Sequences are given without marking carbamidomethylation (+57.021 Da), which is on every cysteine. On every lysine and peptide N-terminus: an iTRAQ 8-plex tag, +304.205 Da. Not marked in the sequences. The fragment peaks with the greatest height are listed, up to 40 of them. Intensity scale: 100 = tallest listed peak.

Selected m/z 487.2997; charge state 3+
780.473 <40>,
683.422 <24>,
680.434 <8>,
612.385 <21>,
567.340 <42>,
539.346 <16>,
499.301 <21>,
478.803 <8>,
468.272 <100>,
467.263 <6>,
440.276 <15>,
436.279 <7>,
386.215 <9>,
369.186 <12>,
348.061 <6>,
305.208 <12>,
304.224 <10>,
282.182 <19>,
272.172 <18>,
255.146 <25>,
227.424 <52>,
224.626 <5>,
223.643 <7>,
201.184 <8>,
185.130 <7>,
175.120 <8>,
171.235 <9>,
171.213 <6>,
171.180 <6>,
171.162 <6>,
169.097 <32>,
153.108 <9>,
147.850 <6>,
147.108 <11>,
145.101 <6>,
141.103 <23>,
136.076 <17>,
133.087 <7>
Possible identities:
1) YVLPAILNPR	99%
Theoretical neutral mass: 1458.8865 Da; Mass error: -6.3 ppm; Bonds covered: 9 of 9; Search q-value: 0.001; Organism: Capra hircus; Residues whose order the peaks leave open: none
Annotated peaks:
136.076: imm. Y
141.103: internal PA-CO
169.097: internal PA
175.120: y1
185.130: internal AI
255.146: y2-NH3
272.172: y2
282.182: internal LPA
369.186: y3-NH3
386.215: y3
440.276: a1
468.272: b1
499.301: y4
539.346: a2
567.340: b2
612.385: y5
680.434: b3
683.422: y6
780.473: y7

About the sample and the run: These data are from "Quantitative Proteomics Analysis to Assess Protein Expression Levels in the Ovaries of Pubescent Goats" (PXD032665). Sample organism: Capra hircus. Recorded for this sample: strain: Anhui white goat; material: ovary; itraq mix: prepubertal and pubertal ovaries. Cleavage enzyme: trypsin. The mass spectrometer was Q Exactive HF.